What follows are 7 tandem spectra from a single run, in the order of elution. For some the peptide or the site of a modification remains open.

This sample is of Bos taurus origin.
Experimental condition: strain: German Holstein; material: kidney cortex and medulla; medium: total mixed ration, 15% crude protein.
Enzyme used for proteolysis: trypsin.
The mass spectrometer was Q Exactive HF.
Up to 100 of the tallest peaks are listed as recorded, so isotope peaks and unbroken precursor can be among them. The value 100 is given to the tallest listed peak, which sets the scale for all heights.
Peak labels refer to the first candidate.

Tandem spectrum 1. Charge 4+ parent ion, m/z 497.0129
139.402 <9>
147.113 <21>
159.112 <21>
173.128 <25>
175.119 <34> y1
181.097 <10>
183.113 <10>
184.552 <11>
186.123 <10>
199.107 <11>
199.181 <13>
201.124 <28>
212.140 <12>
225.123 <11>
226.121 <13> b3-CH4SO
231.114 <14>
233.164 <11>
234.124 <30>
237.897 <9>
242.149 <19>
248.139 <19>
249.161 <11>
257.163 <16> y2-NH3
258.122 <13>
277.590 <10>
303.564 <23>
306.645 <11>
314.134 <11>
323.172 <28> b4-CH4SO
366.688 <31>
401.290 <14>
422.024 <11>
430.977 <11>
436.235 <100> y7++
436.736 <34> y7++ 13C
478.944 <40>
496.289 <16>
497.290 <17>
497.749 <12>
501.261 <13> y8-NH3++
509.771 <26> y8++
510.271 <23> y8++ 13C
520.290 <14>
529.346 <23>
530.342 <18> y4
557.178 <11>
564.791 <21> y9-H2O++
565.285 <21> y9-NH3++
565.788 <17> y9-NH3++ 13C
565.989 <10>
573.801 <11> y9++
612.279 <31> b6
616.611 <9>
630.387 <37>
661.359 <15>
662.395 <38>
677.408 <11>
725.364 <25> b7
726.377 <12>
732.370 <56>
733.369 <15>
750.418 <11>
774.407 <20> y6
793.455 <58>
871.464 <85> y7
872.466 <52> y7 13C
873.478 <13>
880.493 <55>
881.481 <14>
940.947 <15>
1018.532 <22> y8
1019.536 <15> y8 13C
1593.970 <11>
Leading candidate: AAM[Oxidation]PPQIIQFPEDQKVR selected as M+1
Reliability: 95%
Monoisotopic mass: 1983.0248 Da; Taxon: Bos taurus; Order taken from the database: A1-Q6, E12-D13, Q14-V16

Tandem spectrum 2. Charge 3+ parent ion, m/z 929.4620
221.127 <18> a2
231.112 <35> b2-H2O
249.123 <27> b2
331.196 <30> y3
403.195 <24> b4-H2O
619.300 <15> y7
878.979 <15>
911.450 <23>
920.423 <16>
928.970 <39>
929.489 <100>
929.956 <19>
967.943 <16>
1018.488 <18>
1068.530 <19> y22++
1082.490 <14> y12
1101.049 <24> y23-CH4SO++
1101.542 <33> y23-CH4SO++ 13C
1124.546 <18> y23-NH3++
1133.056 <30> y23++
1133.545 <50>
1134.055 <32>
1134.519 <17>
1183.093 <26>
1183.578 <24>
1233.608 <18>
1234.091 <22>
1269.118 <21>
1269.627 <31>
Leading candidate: FTATVETTIARPSVLDASM[Oxidation]SAGSGSPSK selected as M+2
Reliability: 60%
Lower-ranked matches: something unlisted - 40%

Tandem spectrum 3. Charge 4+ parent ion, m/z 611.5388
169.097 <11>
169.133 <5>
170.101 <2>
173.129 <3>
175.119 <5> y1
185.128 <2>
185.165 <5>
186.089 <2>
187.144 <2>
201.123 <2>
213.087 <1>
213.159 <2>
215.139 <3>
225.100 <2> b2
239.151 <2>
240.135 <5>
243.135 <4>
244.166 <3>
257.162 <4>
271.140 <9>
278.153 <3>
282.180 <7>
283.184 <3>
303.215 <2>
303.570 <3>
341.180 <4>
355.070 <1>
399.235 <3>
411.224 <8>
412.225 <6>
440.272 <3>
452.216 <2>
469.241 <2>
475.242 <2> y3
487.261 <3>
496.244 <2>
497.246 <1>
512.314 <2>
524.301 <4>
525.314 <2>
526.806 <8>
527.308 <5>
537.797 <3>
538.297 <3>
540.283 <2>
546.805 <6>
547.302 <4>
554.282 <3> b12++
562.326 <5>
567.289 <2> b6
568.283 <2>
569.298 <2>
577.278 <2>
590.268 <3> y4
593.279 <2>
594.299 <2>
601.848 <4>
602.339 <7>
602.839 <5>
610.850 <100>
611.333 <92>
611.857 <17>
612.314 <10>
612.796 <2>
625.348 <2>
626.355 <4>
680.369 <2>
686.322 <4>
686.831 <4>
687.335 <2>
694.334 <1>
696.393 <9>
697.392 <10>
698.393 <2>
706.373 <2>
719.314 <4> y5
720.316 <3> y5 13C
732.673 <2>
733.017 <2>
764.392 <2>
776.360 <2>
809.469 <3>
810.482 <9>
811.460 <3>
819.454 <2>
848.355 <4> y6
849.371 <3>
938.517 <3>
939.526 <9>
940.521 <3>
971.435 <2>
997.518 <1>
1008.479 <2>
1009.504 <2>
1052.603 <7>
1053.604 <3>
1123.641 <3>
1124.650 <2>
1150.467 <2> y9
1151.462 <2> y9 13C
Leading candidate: SHTVAAQGGINAALGNMEEDNWR selected as M+2
Reliability: 90%
Monoisotopic mass: 2440.1190 Da; Taxon: Bos taurus; Order taken from the database: S1-H2, T3-A6, Q7-A12, A13-L14, G15-M17, N21-W22

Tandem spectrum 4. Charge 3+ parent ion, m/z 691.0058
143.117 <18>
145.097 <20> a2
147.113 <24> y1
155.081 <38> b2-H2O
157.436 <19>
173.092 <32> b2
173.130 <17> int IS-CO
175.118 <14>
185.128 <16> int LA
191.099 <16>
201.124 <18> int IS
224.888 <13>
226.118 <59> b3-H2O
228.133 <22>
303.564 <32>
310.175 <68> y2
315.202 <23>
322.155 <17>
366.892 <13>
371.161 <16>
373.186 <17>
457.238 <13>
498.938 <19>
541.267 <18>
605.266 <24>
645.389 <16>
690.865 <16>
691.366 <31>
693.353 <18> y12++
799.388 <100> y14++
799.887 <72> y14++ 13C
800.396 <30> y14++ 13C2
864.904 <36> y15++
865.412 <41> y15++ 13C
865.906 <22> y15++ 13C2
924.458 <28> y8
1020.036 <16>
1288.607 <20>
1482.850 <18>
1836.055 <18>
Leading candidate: ATAVMPDGQ[Deamidated]FKDISLADYK
Reliability: 85%
Lower-ranked matches: something unlisted - 15%
Monoisotopic mass: 2069.9980 Da; Order taken from the database: A1-T2, A3-V4, P6-D7, G8-K11, D12-D17

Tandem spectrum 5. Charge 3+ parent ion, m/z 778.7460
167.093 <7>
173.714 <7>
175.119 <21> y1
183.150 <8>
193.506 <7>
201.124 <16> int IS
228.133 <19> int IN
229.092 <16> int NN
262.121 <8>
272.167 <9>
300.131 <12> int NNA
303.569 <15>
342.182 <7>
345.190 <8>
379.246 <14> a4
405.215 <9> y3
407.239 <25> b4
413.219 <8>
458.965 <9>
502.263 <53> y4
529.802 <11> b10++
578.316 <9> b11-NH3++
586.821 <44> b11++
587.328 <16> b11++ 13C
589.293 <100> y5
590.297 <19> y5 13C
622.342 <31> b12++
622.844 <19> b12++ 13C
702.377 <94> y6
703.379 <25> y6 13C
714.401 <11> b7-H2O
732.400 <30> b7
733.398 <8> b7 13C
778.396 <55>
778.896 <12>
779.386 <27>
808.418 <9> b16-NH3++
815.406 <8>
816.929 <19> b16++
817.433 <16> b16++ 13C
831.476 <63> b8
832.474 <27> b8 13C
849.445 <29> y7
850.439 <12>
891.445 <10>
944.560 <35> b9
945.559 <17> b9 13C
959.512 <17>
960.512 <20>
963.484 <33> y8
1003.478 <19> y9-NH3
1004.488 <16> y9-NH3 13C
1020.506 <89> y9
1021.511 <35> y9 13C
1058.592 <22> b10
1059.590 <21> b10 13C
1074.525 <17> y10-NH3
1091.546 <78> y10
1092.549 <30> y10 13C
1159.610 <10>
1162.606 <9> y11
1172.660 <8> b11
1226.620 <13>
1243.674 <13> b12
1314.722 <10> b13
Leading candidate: VIGHPDIVINNAAGNFISPSE[Methyl]R
Reliability: 85%
Lower-ranked matches: something unlisted - 15%
Monoisotopic mass: 2333.2128 Da; Taxon: Bos taurus; Order taken from the database: V1-H4, P5-I7, S20-E21

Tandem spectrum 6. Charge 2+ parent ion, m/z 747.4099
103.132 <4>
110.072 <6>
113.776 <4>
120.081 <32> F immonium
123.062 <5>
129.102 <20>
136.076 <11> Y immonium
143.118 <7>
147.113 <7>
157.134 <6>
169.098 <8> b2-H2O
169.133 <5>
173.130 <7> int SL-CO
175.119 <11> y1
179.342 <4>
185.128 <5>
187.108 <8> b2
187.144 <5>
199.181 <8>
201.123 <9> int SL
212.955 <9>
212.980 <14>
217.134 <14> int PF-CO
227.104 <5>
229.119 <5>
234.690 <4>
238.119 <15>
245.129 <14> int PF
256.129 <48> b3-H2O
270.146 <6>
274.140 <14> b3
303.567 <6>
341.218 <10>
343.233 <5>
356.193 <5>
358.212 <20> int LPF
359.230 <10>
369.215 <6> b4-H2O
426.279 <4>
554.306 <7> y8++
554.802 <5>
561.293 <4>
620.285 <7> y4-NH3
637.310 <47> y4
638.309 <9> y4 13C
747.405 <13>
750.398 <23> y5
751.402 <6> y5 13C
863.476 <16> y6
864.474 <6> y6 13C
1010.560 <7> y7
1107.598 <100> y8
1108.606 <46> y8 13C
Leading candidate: VSSLPFLLPYW[Oxidation]R
Reliability: 70%
Lower-ranked matches: something unlisted - 30%

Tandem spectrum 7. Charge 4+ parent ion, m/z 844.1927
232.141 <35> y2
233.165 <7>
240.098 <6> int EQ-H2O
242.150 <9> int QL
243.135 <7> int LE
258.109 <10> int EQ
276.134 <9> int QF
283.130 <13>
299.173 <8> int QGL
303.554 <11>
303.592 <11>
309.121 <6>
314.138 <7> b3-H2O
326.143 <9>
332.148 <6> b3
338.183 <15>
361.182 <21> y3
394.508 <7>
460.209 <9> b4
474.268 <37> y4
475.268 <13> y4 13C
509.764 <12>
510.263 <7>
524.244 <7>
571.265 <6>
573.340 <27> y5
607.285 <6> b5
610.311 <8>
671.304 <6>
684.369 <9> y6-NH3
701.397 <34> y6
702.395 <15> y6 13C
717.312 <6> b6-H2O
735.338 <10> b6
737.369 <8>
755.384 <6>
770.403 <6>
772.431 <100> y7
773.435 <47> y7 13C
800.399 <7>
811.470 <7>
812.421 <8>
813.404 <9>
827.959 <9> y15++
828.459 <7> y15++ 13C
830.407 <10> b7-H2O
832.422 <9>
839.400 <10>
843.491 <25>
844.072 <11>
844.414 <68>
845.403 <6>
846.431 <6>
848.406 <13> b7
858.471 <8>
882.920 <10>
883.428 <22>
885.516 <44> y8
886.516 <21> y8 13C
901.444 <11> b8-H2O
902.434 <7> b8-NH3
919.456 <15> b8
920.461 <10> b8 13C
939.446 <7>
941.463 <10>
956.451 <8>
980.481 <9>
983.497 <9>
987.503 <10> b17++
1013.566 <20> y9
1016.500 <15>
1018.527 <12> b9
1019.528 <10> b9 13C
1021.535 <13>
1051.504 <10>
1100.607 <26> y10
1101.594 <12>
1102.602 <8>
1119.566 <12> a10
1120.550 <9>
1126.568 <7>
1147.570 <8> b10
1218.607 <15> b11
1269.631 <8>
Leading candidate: TTEQFQLAVEALEQEKQGLQSQIAQVLEGR selected as M+2
Reliability: 50%
Lower-ranked matches: TTEQFQLAVEALEQ[Deamidated]EKQGLQSQIAQVLEGR selected as M+1 - 35%; TTEQFQLAVEALEQEKQ[Deamidated]GLQSQIAQVLEGR selected as M+1 - 10%
Taxon: Bos taurus